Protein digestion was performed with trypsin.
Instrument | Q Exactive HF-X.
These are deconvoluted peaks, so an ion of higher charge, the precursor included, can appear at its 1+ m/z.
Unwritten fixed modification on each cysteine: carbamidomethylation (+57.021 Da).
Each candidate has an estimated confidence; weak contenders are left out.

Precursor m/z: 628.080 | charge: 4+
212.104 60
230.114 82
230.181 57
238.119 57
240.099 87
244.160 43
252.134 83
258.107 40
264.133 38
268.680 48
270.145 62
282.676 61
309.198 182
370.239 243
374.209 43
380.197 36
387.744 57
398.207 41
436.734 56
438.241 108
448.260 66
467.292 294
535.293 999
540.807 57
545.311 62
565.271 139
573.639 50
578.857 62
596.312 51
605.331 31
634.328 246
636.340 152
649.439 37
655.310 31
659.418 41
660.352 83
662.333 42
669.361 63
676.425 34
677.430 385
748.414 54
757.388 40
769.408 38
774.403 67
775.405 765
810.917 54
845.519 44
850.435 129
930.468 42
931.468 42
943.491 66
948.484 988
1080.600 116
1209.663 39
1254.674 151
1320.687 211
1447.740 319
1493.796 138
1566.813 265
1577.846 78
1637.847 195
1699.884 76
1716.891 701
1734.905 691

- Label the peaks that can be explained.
  212.10 = int(TQ-H2O), 230.11 = int(TQ), 230.18 = b2, 240.10 = int(QE-H2O), 252.13 = int(PAT-H2O), 258.11 = int(QE), 270.15 = int(PAT), 282.68 = b6-H3PO4²⁺, 309.20 = y3, 370.24 = b4-H3PO4, 387.74 = b8-H3PO4²⁺, 398.21 = int(PATQ), 436.73 = b8²⁺, 438.24 = y4, 467.29 = b5-H3PO4, 535.29 = y5, 540.81 = y10²⁺, 565.27 = b5, 605.33 = y11²⁺, 636.34 = y6, 655.31 = int(PATQQE), 660.35 = y12-H2O²⁺, 669.36 = y12²⁺, 677.43 = b7-H3PO4, 757.39 = b7-H2O, 775.41 = b7, 810.92 = y15-NH3²⁺, 845.52 = b9-H3PO4, 930.47 = y9-H2O, 931.47 = y9-NH3, 943.49 = b9, 948.48 = y9, 1080.60 = y10, 1209.66 = y11, 1320.69 = y12-NH3, 1447.74 = y13-H2O, 1566.81 = y14, 1637.85 = y15, 1716.89 = y16-H2O, 1734.91 = y16

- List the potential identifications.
  K(+4)PAS(ph)PPLPATQQEK(+4)PSQTPEAGR(+6) - 99%

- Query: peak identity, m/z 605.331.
  What appears at m/z 605.331 is y11²⁺, namely the last 11 residues (EKPSQTPEAGR), charge 2+.

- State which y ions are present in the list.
  y3, y4, y5, y6, y9, y10, y11, y12, y14, y15 and y16.